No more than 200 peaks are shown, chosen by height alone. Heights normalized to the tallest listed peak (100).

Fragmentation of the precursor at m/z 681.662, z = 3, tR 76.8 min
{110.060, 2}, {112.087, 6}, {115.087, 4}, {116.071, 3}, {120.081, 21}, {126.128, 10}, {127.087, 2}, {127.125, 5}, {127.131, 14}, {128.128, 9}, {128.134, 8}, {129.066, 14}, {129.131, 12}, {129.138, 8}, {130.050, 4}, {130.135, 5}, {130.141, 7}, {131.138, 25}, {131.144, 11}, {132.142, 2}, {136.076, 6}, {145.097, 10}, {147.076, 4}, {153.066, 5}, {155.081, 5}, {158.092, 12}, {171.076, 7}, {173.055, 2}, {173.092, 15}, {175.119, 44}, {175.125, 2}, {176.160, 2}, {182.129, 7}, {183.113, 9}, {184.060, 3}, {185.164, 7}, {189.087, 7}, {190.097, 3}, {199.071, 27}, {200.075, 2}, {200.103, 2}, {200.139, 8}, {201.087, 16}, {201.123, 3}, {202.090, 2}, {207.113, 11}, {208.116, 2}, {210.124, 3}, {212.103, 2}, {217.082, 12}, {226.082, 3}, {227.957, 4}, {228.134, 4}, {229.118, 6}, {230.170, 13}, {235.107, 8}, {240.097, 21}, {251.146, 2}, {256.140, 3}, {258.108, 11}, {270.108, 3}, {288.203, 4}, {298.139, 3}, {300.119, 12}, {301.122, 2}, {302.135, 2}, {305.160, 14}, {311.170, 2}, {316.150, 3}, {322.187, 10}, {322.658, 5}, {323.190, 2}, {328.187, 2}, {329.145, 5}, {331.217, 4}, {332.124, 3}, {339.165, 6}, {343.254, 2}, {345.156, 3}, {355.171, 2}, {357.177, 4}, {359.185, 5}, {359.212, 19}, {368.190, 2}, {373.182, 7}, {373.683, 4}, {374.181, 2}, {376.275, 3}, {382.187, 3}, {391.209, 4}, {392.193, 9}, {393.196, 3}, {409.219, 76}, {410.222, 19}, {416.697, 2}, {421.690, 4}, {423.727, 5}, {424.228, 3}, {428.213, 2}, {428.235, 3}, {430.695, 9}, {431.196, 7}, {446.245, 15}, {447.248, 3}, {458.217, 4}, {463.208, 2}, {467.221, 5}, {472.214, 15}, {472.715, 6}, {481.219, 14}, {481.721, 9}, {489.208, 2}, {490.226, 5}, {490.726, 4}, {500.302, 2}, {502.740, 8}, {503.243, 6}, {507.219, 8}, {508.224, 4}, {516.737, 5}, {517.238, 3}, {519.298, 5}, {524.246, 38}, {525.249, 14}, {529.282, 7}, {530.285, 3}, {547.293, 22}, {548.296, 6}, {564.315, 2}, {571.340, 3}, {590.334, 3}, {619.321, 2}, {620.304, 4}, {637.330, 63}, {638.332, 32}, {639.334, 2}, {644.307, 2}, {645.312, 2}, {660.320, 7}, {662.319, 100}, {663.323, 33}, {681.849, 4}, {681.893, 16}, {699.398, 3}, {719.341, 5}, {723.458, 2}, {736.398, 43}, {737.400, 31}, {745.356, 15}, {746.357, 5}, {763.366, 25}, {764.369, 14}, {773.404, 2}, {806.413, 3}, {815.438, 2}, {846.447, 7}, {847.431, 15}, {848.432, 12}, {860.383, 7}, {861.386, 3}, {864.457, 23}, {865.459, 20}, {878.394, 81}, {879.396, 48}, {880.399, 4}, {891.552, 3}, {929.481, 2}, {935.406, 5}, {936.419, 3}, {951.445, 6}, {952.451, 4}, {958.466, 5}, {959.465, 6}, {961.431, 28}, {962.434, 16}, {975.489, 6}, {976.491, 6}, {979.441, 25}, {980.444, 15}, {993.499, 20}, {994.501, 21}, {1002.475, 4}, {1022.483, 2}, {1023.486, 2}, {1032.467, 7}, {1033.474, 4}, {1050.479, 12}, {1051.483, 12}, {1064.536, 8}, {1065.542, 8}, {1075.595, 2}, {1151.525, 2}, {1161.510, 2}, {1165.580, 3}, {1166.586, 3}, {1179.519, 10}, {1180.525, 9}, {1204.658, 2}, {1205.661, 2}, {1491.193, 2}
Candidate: [TMT6plex]-ESTDTDTAEQVIDSFR, near certain
Modifications: a TMT 6/10/11-plex tag on the N-terminus; Formula: C82[13C]4H136N21[15N]O35; Calculated monoisotopic mass: 2041.9643 Da; Backbone bonds with an ion: 15 of 15; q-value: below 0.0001; From protein: Alpha-actinin, sarcomeric (Actn, P18091); Position in protein: 851-866; Order not shown by the fragments: none
Peak identities: 662.319 = b(4), 878.394 = b(6), 409.219 = y(3), 637.330 = y(5), 879.396 = b(6) isotope, 175.119 = y(1), 736.398 = y(6), 524.246 = y(4), 663.323 = b(4) isotope, 638.332 = y(5) isotope, 737.400 = y(6) isotope, 961.431 = b(7)-H2O, 199.071 = int(TD-H2O), 979.441 = b(7), 131.138 = reporter ion, 763.366 = b(5), 864.457 = y(7), 547.293 = b(3), 240.097 = int(EQ-H2O), 120.081 = Imm-F, 994.501 = y(8) isotope, 865.459 = y(7) isotope, 993.499 = y(8), 410.222 = y(3) isotope, 359.212 = b(1), 962.434 = b(7)-H2O isotope, 201.087 = int(AE), 173.092 = int(TA), 847.431 = y(7)-NH3, 980.444 = b(7) isotope, 446.245 = b(2), 745.356 = b(5)-H2O, 305.160 = y(2)-NH3, 525.249 = y(4) isotope, 764.369 = b(5) isotope, 127.131 = reporter ion, 230.170 = cleaved tag, 158.092 = y(1)-NH3, 217.082 = int(TD), 848.432 = y(7)-NH3 isotope, 129.131 = reporter ion, 1050.479 = b(8), 1051.483 = b(8) isotope, 131.144 = reporter ion, 258.108 = int(EQ), 207.113 = int(SF-CO), 1179.519 = b(9), 126.128 = reporter ion, 145.097 = int(TA-CO), 322.187 = y(2), 128.128 = reporter ion, 1180.525 = b(9) isotope, 392.193 = y(3)-NH3, 128.134 = reporter ion, 1065.542 = y(9) isotope, 129.138 = reporter ion, 507.219 = y(4)-NH3, 235.107 = int(SF), 200.139 = int(QV-CO), 1064.536 = y(9), 529.282 = b(3)-H2O, 860.383 = b(6)-H2O, 189.087 = int(ST), 1032.467 = b(8)-H2O, 846.447 = y(7)-H2O, 130.141 = reporter ion, 171.076 = int(ST-H2O), 976.491 = y(8)-H2O isotope, 548.296 = b(3) isotope, 229.118 = int(ID), 951.445 = a(7), 339.165 = int(EQV-H2O), 975.489 = y(8)-H2O, 112.087 = Imm-R-NH3, 423.727 = y(7)-H2O^2+, 130.135 = reporter ion, 329.145 = int(AEQ), 519.298 = a(3), 746.357 = b(5)-H2O isotope, 127.125 = reporter ion, 155.081 = int(TA-H2O), 228.134 = int(QV), 952.451 = a(7) isotope, 620.304 = y(5)-NH3, 508.224 = y(4)-NH3 isotope, 331.217 = a(1), 391.209 = y(3)-H2O, 880.399 = b(6) 2nd isotope, 1033.474 = b(8)-H2O isotope, 357.177 = int(EQV), 424.228 = y(7)-H2O^2+ isotope, 201.123 = int(ID-CO), 298.139 = int(IDS-H2O), 316.150 = int(IDS), 530.285 = b(3)-H2O isotope, 861.386 = b(6)-H2O isotope, 393.196 = y(3)-NH3 isotope, 428.235 = b(2)-H2O, 1166.586 = y(10) isotope, 447.248 = b(2) isotope, 1165.580 = y(10), 323.190 = y(2) isotope, 1161.510 = b(9)-H2O, 619.321 = y(5)-H2O, 1022.483 = a(8), 644.307 = b(4)-H2O, 202.090 = int(AE) isotope, 132.142 = reporter ion isotope, 200.075 = int(TD-H2O) isotope, 328.187 = int(VID), 302.135 = int(TAE), 1151.525 = a(9), 1023.486 = a(8) isotope, 208.116 = int(SF-CO) isotope, 639.334 = y(5) 2nd isotope, 428.213 = int(AEQV)

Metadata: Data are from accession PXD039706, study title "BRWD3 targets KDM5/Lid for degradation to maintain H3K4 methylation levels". The sample was taken from Drosophila melanogaster. Conditions of this sample: material: embryos; time: 18-24 h after egg laying; extract: anti-HA immunoprecipitation; mixed conditions: BRWD3-HA IP and Oregon-R control IP, 3 replicates each. Peptides were generated by digestion with trypsin. Peptides were fragmented with HCD and the spectra were recorded on Orbitrap Fusion.